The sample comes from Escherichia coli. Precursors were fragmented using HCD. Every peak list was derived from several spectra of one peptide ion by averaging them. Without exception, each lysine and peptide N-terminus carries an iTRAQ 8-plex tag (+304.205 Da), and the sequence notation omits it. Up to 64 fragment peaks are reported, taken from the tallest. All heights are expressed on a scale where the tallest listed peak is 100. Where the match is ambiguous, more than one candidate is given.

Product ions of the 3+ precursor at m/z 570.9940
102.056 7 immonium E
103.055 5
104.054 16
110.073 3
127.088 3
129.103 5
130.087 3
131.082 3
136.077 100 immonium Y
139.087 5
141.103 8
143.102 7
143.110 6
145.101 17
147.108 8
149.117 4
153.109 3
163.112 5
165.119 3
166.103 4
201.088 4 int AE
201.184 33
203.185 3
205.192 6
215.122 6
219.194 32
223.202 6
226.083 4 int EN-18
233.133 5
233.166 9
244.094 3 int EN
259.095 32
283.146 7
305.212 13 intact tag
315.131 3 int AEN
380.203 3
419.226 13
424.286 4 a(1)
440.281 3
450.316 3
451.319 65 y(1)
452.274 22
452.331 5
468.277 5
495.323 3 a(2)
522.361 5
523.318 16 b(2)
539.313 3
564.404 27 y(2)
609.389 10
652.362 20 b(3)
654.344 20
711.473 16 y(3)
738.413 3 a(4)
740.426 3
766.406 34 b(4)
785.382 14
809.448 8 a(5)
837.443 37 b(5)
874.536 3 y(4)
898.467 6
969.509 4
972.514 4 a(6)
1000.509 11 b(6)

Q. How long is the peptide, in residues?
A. 9 residues long.

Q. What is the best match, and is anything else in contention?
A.
- FAENAYFIK | 99%